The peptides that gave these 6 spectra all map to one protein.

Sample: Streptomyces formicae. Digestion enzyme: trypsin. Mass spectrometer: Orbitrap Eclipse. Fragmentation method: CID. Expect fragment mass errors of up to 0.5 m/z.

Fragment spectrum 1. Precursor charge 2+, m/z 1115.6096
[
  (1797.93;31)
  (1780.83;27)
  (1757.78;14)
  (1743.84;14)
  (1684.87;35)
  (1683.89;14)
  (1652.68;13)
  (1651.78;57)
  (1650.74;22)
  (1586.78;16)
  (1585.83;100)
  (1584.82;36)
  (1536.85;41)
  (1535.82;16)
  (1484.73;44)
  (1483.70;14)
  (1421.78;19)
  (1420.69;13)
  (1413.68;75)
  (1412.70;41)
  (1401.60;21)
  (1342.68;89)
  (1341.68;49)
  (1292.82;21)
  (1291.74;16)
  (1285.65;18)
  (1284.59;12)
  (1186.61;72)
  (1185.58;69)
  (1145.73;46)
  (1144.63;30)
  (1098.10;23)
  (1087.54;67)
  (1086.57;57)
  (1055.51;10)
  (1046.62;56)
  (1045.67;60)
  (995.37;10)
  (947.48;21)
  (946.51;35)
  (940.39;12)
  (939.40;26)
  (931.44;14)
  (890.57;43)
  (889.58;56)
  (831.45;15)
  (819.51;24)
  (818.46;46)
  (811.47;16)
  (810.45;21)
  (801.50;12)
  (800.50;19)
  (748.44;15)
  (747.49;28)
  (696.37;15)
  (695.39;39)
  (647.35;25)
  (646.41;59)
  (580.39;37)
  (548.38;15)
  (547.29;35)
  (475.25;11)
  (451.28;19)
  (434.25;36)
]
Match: [TMTpro]-ELVTAAGVVFEDDEK[TMTpro] [99%]
Peak identities:
434.25	b1
451.28	y1
547.29	b2
548.38	b2 isotope
580.39	y2
646.41	b3
647.35	b3 isotope
695.39	y3
696.37	y3 isotope
747.49	b4
748.44	b4 isotope
800.50	b5-H2O
801.50	b5-H2O isotope
810.45	y4
818.46	b5
819.51	b5 isotope
889.58	b6
939.40	y5
940.39	y5 isotope
946.51	b7
947.48	b7 isotope
1045.67	b8
1086.57	y6
1144.63	b9
1185.58	y7
1284.59	y8
1291.74	b10
1341.68	y9
1412.70	y10
1420.69	b11
1483.70	y11
1535.82	b12
1584.82	y12
1650.74	b13
1683.89	y13

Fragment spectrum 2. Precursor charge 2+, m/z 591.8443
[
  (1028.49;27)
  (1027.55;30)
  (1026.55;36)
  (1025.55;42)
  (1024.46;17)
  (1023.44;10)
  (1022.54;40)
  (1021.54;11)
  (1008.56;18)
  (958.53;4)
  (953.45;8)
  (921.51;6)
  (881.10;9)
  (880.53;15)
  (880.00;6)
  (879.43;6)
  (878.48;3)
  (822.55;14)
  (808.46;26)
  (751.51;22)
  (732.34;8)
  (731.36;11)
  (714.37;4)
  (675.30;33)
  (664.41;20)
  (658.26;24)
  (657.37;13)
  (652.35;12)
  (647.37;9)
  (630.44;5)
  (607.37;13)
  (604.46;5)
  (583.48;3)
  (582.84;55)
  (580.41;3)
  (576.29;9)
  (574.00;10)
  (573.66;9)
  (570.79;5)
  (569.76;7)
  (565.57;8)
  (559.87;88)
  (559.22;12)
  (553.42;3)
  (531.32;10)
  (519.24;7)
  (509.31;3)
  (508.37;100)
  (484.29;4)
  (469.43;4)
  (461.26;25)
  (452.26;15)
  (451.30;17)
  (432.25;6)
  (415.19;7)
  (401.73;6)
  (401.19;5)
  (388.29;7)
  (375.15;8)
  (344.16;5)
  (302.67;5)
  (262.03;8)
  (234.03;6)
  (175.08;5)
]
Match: [TMTpro]-FTVVAGER [99%]
Peak identities:
175.08	y1
344.16	y3-NH3
415.19	y4-NH3
432.25	y4
452.26	b1
531.32	y5
553.42	b2
582.84	prec-H2O 2+
630.44	y6
652.35	b3
714.37	y7-NH3
731.36	y7
751.51	b4
822.55	b5
879.43	b6
1008.56	b7

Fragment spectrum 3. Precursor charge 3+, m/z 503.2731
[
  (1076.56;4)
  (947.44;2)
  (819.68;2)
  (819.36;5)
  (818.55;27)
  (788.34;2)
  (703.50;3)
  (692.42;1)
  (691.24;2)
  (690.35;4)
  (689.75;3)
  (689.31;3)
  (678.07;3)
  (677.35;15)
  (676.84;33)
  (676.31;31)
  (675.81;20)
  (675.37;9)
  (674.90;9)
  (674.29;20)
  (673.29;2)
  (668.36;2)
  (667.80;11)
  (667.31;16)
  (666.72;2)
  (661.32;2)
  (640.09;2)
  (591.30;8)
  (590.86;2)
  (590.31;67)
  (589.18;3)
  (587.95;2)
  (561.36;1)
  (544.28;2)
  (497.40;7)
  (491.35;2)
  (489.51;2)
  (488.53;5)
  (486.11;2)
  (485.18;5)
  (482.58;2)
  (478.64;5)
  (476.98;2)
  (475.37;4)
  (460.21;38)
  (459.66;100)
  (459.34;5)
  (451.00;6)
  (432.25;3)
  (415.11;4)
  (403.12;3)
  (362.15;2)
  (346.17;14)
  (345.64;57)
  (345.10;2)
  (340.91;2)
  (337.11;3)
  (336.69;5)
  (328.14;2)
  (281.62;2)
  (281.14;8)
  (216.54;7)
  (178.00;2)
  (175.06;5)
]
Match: [TMTpro]-GLDLDEETRR [99%]
Peak identities:
175.06	y1
281.14	y4 2+
336.69	y5-H2O 2+
345.64	y5 2+
403.12	y6 2+
432.25	y3
459.66	y7 2+
475.37	b2
497.40	prec-H2O 3+
544.28	y4-NH3
589.18	b8 2+
590.31	b3
667.31	b9 2+
690.35	y5
691.24	y5 isotope
703.50	b4
788.34	y6-NH3
818.55	b5
819.36	b5 isotope
947.44	b6
1076.56	b7

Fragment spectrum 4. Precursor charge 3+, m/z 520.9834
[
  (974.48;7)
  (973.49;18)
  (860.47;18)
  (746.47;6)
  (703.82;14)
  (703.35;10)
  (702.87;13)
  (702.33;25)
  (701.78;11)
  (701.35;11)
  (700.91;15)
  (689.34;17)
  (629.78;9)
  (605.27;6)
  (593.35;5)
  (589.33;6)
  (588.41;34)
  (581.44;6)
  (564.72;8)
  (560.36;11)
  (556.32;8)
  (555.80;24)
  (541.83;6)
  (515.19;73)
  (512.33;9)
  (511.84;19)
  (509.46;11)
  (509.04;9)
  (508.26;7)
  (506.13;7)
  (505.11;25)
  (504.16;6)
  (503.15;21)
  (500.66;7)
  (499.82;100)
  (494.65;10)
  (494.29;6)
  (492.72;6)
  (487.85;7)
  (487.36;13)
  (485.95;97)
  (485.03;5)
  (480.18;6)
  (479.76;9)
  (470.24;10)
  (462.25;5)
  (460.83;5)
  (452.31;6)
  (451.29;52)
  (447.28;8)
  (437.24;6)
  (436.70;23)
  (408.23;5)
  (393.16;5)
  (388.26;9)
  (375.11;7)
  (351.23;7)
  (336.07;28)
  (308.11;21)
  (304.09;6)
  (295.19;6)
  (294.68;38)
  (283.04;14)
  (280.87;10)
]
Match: [TMTpro]-AALEGNLHK[TMTpro] [99%]
Peak identities:
294.68	y2 2+
351.23	y3 2+
408.23	y4 2+
436.70	y5 2+
447.28	b2
451.29	y1
452.31	y1 isotope
487.36	b7 2+
515.19	prec-H2O 3+
555.80	b8 2+
560.36	b3
588.41	y2
589.33	y2 isotope
593.35	y8 2+
689.34	b4
701.35	y3
746.47	b5
860.47	b6
973.49	b7
974.48	b7 isotope

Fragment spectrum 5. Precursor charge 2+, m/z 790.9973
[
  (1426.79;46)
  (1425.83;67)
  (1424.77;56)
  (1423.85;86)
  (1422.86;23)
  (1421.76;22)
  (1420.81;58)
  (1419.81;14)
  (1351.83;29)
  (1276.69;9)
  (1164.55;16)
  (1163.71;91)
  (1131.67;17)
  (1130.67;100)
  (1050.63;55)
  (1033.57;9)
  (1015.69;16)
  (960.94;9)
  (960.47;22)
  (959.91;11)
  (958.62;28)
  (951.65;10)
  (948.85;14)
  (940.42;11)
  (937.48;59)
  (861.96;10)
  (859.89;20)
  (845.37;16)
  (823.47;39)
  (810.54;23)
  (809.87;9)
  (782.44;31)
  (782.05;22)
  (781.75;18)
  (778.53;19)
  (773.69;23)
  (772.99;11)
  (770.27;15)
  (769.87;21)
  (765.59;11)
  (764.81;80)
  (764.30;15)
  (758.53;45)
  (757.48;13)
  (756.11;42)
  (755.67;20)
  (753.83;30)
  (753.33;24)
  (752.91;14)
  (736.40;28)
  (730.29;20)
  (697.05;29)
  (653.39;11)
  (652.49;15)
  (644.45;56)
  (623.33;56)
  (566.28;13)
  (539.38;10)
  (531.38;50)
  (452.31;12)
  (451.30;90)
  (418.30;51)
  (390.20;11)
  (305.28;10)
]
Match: [TMTpro]-ILLNSLGDK[TMTpro] [99%]
Peak identities:
390.20	a1
418.30	b1
451.30	y1
452.31	y1 isotope
531.38	b2
566.28	y2
623.33	y3
644.45	b3
736.40	y4
758.53	b4
782.44	prec-H2O 2+
823.47	y5
937.48	y6
958.62	b6
1015.69	b7
1033.57	y7-NH3
1050.63	y7
1130.67	b8
1131.67	b8 isotope
1163.71	y8
1164.55	y8 isotope

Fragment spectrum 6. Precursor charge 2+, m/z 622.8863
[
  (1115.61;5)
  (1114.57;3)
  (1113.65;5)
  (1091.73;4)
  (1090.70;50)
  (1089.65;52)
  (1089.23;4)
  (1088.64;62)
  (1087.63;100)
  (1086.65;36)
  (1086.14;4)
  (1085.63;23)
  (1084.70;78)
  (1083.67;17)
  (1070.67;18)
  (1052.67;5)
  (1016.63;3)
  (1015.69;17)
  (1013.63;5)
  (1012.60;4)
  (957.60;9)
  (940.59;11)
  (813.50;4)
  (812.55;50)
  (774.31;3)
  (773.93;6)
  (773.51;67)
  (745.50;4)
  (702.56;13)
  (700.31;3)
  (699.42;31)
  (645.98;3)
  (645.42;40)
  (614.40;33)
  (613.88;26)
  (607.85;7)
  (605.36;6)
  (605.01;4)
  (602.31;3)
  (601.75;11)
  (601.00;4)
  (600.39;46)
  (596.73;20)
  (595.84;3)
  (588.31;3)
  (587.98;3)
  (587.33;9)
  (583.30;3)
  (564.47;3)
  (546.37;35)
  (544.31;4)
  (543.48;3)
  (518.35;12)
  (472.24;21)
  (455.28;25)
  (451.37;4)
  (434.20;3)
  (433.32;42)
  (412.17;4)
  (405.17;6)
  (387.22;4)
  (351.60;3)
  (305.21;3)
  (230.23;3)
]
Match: [TMTpro]-QLVGAPSLR [99%]
Peak identities:
433.32	b1
434.20	b1 isotope
455.28	y4-NH3
472.24	y4
518.35	a2
543.48	y5
546.37	b2
583.30	y6-NH3
600.39	y6
613.88	prec-H2O 2+
645.42	b3
699.42	y7
700.31	y7 isotope
702.56	b4
745.50	a5
773.51	b5
812.55	y8
813.50	y8 isotope
940.59	b7-NH3
957.60	b7
1052.67	b8-H2O
1070.67	b8

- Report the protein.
  Histidine--tRNA ligase (hisS, A0A291Q3K6).

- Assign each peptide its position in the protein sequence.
  AALEGNLHK (90-98), ILLNSLGDK (163-171), GLDLDEETRR (187-196), QLVGAPSLR (216-224), ELVTAAGVVFEDDEK (240-254), FTVVAGER (379-386).

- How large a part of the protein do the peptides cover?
  Sequence coverage is 14% (60 of 421 residues).